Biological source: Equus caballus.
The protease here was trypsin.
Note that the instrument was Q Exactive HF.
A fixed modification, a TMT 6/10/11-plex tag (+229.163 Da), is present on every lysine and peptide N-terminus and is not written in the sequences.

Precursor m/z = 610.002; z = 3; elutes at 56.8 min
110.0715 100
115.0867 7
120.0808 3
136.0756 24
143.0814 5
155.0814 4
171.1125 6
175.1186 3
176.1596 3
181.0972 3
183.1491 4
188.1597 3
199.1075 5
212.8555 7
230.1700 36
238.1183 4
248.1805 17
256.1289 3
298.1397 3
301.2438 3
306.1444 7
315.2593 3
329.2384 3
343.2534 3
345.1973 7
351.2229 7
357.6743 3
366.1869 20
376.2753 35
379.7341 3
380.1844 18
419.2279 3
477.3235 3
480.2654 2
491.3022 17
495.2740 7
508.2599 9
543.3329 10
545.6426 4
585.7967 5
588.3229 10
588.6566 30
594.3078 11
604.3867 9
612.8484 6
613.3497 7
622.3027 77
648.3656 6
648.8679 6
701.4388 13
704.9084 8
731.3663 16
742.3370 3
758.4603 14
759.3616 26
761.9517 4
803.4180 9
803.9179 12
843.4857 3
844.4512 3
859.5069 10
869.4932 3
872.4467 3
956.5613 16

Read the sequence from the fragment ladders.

The uncharged mass of the precursor at m/z 610.002 (3+) is 1826.984 Da.

From a start of water plus a proton (19.018), the y ions read from the C-terminal end:
y1 376.2753: +357.2575 = K(+229.16)
y2 491.3022: +115.0269 = D
y3 604.3867: +113.0845 = L/I
y4 701.4388: +97.0521 = P
y5 758.4603: +57.0215 = G
y6 859.5069: +101.0466 = T
y7 956.5613: +97.0544 = P
Interval from the last y ion to the full peptide (MH+): 871.43 = an unresolved gap

b series, read from the N-terminus, beginning at a proton (1.007):
b1 345.1973: +344.1900 = D with the terminal +229.16
b2 508.2599: +163.0626 = Y
b3 622.3027: +114.0428 = N
b4 759.3616: +137.0589 = H
b5 872.4467: +113.0851 = L/I

The match is DYNHLPTGPLDK (calculated mass 1826.993 Da). Note that the steps do not separate L from I.

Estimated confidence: confident, 99%
Fragment annotation:
  110.0715 H immonium
  136.0756 Y immonium
  155.0814 GP internal
  171.1125 PT-28 internal
  181.0972 PT-18 internal
  199.1075 PT internal
  230.1700 intact tag
  238.1183 PTG-18 internal
  256.1289 PTG internal
  345.1973 b1
  351.2229 y4(2+)
  376.2753 y1
  379.7341 y5(2+)
  380.1844 b4(2+)
  480.2654 a2
  491.3022 y2
  495.2740 y11(3+)
  508.2599 b2
  594.3078 a3
  604.3867 y3
  622.3027 b3
  701.4388 y4
  731.3663 a4
  742.3370 b4-17
  758.4603 y5
  759.3616 b4
  844.4512 a5
  859.5069 y6
  872.4467 b5
  956.5613 y7